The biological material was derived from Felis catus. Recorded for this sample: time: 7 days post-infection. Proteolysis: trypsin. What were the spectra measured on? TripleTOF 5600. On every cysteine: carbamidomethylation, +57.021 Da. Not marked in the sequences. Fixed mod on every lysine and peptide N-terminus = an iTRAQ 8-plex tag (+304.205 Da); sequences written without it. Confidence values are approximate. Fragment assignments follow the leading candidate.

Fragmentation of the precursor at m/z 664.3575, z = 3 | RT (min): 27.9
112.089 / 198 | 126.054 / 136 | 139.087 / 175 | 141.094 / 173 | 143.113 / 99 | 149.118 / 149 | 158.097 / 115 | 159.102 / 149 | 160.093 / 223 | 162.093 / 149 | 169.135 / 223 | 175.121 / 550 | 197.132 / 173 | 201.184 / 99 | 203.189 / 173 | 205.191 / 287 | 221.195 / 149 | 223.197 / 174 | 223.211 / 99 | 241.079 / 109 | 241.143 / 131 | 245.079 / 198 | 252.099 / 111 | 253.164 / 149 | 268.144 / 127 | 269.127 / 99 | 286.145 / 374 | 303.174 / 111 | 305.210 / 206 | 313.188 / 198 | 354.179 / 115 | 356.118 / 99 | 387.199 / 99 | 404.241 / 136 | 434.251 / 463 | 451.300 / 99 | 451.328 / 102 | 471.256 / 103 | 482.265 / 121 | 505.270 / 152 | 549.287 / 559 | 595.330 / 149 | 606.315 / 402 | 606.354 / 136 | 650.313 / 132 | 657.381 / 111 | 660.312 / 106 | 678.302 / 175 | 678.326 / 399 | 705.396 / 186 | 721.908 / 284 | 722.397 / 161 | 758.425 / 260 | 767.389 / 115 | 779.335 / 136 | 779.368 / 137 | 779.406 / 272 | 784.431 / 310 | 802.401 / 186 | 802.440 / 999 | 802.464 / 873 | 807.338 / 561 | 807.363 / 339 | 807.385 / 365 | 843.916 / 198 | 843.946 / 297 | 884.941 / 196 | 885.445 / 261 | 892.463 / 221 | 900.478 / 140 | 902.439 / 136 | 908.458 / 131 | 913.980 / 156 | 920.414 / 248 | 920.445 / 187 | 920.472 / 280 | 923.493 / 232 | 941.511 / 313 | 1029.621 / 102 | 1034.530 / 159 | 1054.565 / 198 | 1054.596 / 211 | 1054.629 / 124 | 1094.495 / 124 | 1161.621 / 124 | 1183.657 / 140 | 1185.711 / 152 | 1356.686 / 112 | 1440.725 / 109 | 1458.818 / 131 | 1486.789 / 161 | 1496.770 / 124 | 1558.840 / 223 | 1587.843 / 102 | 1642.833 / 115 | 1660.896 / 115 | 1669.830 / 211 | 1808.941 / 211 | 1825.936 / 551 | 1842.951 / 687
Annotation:
y1: 175.121
y2: 303.174
y4: 505.270
y5: 606.315
y6: 705.396
y7: 802.440
y11++: 657.381
y12++: 721.908
y13++: 779.406
b1: 434.251
b2: 549.287
b3: 678.326
b4: 807.363
b5: 920.445
b7++: 595.330
b10: 1486.789
b11: 1587.843
y2-NH3: 286.145
y3-NH3: 387.199
y7-H2O: 784.431
y8-NH3: 941.511
y8-NH3++: 471.256
y9-NH3: 1054.596
b3-H2O: 660.312
b5-H2O: 902.439
b13-NH3++: 900.478
a3: 650.313
a4: 779.368
cleaved tag: 305.210
Leading candidate: EDEELLRPVTTTQR - almost certain, 99%
Modifications: only the fixed ones | Formula: C77[13C]7H143N24[15N]O30 | Calculated mass: 1990.0638 Da | Cleavages seen: 12 of 13 | Source protein: Titin (TTN, A0ABI8A553) | Protein positions: 34344-34357 | Species: Felis catus | Residues whose order the peaks leave open: L6-R7